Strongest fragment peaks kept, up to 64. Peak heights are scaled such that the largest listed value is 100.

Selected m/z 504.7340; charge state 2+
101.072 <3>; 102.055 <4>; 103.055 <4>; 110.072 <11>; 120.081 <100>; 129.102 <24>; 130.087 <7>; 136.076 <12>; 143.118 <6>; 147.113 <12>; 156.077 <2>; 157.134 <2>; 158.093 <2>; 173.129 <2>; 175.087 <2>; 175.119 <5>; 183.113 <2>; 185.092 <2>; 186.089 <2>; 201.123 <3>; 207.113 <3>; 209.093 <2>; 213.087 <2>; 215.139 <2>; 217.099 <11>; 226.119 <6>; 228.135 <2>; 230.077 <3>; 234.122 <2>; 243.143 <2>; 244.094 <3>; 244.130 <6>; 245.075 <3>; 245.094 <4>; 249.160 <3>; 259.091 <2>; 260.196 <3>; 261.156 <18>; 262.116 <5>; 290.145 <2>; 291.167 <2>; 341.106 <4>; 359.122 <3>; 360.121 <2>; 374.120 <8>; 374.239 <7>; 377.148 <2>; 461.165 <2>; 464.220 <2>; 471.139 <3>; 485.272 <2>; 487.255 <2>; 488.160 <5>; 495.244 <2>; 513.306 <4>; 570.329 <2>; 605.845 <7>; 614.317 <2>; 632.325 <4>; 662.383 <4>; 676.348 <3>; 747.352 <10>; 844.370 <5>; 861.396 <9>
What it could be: {"FNDEEINK": 0.99}
Modifications: none
Error: -2.5 ppm
Cleavages seen: 6 of 7
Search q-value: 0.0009
Species: Saccharomyces cerevisiae
Residues the ladder does not order: none
What each peak is: y(1)+ (147.113), y(2)+ (261.156), y(3)+ (374.239), y(5)+ (632.325), y(6)+ (747.352), y(7)+ (861.396), b(2)+ (262.116), b(3)+ (377.148), y(1)-H2O+ (129.102), y(1)-NH3+ (130.087), y(2)-NH3+ (244.130), y(4)-H2O+ (485.272), y(4)-H2O++ (243.143), y(5)-H2O+ (614.317), y(7)-NH3+ (844.370), b(2)-NH3+ (245.094), b(3)-NH3+ (360.121), a(2)+ (234.122), int IN (228.135), int ND (230.077), int DE (245.075), int EE (259.091), int NDE-H2O (341.106), int NDE (359.122), int DEE (374.120), int NDEE (488.160), imm(E) (102.055), imm(F) (120.081)

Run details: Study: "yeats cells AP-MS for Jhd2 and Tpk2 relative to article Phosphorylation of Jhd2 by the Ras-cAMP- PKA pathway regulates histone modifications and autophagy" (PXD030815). Organism: Saccharomyces cerevisiae. Experimental condition: material: affinity-purified protein complexes from cell lysate; medium: YPD rich medium; time: grown to OD600 1.0; extract: anti-FLAG or IgG bead affinity purification, on-bead trypsin digest. The protein sample was treated with trypsin for digestion. The spectra come from Q Exactive HF, and fragmentation was by HCD.